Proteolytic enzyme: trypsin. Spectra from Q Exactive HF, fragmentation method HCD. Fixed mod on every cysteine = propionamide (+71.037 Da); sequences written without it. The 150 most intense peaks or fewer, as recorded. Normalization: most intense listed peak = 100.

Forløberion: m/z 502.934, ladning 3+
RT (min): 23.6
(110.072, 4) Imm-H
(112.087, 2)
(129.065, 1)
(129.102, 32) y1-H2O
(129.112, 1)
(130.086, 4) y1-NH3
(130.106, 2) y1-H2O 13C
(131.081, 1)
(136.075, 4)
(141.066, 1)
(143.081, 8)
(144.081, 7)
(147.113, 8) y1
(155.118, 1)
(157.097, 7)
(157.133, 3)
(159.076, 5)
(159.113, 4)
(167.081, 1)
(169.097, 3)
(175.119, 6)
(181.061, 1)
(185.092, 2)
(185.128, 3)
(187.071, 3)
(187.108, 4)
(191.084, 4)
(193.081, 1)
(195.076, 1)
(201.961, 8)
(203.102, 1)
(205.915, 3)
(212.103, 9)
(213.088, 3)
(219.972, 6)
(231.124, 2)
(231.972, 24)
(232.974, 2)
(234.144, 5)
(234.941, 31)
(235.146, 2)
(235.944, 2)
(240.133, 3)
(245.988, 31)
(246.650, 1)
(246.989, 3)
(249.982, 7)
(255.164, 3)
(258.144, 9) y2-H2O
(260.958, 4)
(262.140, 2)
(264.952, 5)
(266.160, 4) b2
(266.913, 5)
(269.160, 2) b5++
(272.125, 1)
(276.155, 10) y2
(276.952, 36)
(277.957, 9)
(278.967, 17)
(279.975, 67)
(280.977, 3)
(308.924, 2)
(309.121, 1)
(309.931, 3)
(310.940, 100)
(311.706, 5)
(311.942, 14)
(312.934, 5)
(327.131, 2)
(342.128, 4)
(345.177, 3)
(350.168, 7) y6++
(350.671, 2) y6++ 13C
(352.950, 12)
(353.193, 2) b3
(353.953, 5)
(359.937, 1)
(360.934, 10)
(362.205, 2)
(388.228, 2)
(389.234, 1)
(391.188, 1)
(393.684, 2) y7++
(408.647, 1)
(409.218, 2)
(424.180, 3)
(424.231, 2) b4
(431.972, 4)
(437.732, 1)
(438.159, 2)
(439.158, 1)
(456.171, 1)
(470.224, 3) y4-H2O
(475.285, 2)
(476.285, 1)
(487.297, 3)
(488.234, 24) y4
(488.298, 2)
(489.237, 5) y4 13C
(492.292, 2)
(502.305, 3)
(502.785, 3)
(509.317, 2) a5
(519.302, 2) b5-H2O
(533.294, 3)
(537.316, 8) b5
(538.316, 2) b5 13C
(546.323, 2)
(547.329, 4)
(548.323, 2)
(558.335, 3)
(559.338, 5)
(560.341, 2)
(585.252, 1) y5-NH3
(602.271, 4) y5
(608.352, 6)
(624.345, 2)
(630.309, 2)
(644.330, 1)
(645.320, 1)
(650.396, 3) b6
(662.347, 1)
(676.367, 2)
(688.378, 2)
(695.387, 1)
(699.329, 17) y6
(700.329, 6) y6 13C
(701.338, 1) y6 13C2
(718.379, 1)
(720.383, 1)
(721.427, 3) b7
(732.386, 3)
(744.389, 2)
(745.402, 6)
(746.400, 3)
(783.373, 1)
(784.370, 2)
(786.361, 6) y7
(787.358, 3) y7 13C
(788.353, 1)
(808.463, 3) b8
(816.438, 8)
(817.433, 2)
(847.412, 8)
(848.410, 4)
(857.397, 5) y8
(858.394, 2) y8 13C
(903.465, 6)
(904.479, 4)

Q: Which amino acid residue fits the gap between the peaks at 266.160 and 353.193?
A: Difference 87.033, in line with serine (S) (residue mass 87.032).

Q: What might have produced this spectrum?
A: KHSAILASPNPDEK
Match confidence: very strong

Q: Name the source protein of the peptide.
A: Syntaxin-1A (STX1A, Q16623), residues 57 to 70.

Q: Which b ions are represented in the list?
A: b2, b3, b4, b5, b6, b7 and b8.

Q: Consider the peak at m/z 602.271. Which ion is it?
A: m/z 602.271 is due to y5, that is, the last 5 residues (NPDEK), charge 1+.

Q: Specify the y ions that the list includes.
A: y1, y2, y4, y5, y6, y7 and y8.